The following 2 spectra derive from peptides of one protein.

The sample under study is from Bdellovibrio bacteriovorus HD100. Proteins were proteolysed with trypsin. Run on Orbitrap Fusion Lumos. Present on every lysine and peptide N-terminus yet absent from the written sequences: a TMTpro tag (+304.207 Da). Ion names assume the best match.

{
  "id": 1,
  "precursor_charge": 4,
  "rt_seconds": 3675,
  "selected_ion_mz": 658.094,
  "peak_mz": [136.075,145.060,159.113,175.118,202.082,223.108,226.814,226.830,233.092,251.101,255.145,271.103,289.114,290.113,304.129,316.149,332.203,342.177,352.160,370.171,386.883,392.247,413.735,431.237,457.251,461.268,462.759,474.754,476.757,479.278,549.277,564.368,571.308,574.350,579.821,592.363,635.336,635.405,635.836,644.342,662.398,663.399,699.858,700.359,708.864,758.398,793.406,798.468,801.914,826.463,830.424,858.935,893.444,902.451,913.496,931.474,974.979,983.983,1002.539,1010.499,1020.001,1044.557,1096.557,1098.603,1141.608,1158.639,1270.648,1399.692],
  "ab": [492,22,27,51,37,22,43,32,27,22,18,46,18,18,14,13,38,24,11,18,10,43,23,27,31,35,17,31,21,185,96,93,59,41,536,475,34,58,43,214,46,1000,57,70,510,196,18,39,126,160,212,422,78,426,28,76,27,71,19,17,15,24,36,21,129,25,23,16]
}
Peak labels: 175.118 -> y1, 549.277 -> y4, 431.237 -> y7²⁺, 474.754 -> y8²⁺, 1158.639 -> y10, 579.821 -> y10²⁺, 386.883 -> y10³⁺, 644.342 -> y11²⁺, 708.864 -> y12²⁺, 758.398 -> y13²⁺, 801.914 -> y14²⁺, 830.424 -> y15²⁺, 858.935 -> y16²⁺, 902.451 -> y17²⁺, 983.983 -> y18²⁺, 392.247 -> b1, 479.278 -> b2, 592.363 -> b3, 663.399 -> b4, 826.463 -> b5, 913.496 -> b6, 931.474 -> y8-NH3, 1044.557 -> y9-NH3, 1141.608 -> y10-NH3, 571.308 -> y10-NH3²⁺, 1270.648 -> y11-NH3, 635.336 -> y11-H2O²⁺, 1399.692 -> y12-NH3, 699.858 -> y12-H2O²⁺, 793.406 -> y14-NH3²⁺, 893.444 -> y17-H2O²⁺, 974.979 -> y18-H2O²⁺, 1010.499 -> y19-H2O²⁺, 461.268 -> b2-H2O, 574.350 -> b3-H2O, 1096.557 -> b9-H2O, 564.368 -> a3, 635.405 -> a4, 798.468 -> a5, 145.060 -> internal-SG, 202.082 -> internal-SGG, 223.108 -> internal-YS-CO, 233.092 -> internal-YS-H2O, 251.101 -> internal-YS, 289.114 -> internal-SGGS, 316.149 -> internal-SVE, 136.075 -> imm(Y), 635.836 -> y11-H2O²⁺+i, 700.359 -> y12-H2O²⁺+i
Proposed sequence: SSLAYSGGSVEEPLSGVRPNYR (near certain, 99%)

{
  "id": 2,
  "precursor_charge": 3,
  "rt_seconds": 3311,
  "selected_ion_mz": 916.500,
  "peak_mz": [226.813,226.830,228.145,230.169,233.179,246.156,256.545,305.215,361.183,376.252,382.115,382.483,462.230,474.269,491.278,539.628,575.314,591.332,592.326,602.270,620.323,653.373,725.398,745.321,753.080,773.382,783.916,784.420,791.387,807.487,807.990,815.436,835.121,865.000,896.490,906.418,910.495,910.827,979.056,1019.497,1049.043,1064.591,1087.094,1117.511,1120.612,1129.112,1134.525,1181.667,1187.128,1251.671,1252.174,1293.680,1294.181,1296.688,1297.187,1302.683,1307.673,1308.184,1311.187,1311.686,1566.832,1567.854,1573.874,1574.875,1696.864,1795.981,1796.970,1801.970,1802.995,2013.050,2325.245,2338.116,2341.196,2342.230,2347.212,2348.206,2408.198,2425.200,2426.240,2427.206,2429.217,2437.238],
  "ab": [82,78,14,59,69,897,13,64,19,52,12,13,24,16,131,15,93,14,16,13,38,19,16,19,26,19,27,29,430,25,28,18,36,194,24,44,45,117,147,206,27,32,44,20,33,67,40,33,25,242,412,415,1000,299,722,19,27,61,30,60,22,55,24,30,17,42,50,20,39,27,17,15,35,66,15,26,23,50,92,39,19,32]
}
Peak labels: 246.156 -> y2, 361.183 -> y3, 462.230 -> y4, 575.314 -> y5, 791.387 -> y7, 906.418 -> y8, 1019.497 -> y9, 1134.525 -> y10, 1566.832 -> y11, 783.916 -> y11²⁺, 1064.591 -> y13²⁺, 1129.112 -> y14²⁺, 753.080 -> y14³⁺, 376.252 -> b1, 491.278 -> b2, 620.323 -> b3, 1181.667 -> b5, 591.332 -> b5²⁺, 807.487 -> b6²⁺, 865.000 -> b7²⁺, 979.056 -> b9²⁺, 1087.094 -> b11²⁺, 1251.671 -> b14²⁺, 228.145 -> y2-H2O, 773.382 -> y7-H2O, 592.326 -> a3, 910.495 -> precursor-H2O³⁺, 910.827 -> precursor-NH3³⁺, 305.215 -> intact tag, 784.420 -> y11²⁺+i, 807.990 -> b6²⁺+i, 1252.174 -> b14²⁺+i
Proposed sequence: ADEKEKDIDSEITDAR (near certain, 99%)

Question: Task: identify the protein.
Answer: Uncharacterized protein (Bd3000, Q6MIZ4).

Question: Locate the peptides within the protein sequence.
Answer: ADEKEKDIDSEITDAR (46-61), SSLAYSGGSVEEPLSGVRPNYR (76-97).

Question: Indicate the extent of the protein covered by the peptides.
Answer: The peptides include 38 of the 337 residues of the protein (11%).